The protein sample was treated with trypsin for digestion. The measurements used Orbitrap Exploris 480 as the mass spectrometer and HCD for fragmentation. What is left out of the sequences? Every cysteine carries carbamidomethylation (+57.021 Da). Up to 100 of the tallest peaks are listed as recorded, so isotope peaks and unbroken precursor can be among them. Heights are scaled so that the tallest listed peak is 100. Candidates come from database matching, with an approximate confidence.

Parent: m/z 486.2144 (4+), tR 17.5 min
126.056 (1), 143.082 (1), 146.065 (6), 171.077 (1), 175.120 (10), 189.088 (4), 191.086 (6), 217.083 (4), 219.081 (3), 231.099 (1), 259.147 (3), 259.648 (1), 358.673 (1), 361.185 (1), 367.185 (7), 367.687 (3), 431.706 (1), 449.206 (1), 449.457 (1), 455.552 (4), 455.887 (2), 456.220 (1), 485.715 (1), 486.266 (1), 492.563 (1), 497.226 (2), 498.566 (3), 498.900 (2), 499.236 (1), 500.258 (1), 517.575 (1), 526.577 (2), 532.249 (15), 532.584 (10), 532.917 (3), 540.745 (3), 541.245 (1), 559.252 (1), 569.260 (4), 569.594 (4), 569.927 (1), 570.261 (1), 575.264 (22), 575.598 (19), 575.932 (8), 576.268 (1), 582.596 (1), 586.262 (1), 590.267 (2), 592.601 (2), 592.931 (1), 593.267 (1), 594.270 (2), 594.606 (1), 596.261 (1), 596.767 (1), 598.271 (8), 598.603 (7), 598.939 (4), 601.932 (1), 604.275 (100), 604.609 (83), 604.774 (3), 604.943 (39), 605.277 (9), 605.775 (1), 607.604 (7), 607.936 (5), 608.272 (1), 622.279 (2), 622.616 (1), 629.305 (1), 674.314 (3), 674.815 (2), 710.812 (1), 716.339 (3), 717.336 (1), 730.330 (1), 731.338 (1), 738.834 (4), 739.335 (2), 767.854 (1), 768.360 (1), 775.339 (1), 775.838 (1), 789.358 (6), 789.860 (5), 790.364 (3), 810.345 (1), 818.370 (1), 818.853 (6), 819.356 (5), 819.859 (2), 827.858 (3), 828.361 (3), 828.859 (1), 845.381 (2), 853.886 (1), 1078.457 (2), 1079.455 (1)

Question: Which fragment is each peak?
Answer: {"175.12": "y1 +R", "361.19": "y3 +AD", "259.15": "y4 2+ +R", "367.19": "y6 2+ +SE", "431.71": "y7 2+ +E", "497.23": "y8 2+ +M", "540.75": "y9 2+ +S", "455.55": "y11 3+ +RQ", "498.57": "y12 3+ +E", "532.25": "y13 3+ +T", "575.26": "y14 3+ +E", "604.28": "y15 3+ +S", "219.08": "b2 +MS", "500.26": "y4-NH3", "629.31": "y5-NH3", "716.34": "y6-NH3", "358.67": "y6-NH3 2+", "845.38": "y7-NH3", "596.26": "y10-NH3 2+", "674.31": "y11-NH3 2+", "738.83": "y12-NH3 2+", "789.36": "y13-NH3 2+", "853.89": "y14-NH3 2+", "191.09": "a2", "189.09": "int(SE-CO)", "217.08": "int(SE)", "231.10": "int(ET)", "259.65": "y4 2+ isotope", "367.69": "y6 2+ isotope", "455.89": "y11 3+ isotope", "456.22": "y11 3+ 2nd isotope", "498.90": "y12 3+ isotope", "499.24": "y12 3+ 2nd isotope", "532.58": "y13 3+ isotope", "532.92": "y13 3+ 2nd isotope", "541.25": "y9 2+ isotope", "575.60": "y14 3+ isotope", "575.93": "y14 3+ 2nd isotope", "576.27": "y14 3+ 3rd isotope", "596.77": "y10-NH3 2+ isotope", "604.61": "y15 3+ isotope", "604.94": "y15 3+ 2nd isotope", "605.28": "y15 3+ 3rd isotope", "674.82": "y11-NH3 2+ isotope", "717.34": "y6-NH3 isotope", "739.34": "y12-NH3 2+ isotope", "789.86": "y13-NH3 2+ isotope", "790.36": "y13-NH3 2+ 2nd isotope"}

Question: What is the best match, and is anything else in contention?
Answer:
- MSETERQSMESERADR, 99%

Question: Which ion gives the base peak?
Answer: Identity of m/z 604.275: y15 3+ - the last 15 residues (SETERQSMESERADR), charge 3+.

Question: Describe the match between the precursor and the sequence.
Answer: Using the theoretical m/z of 486.2152, one obtains an error of -1.6 ppm.

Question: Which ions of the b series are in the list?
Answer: b2.

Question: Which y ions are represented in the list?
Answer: y1, y3, y4, y6, y7, y8, y9, y11, y12, y13, y14 and y15.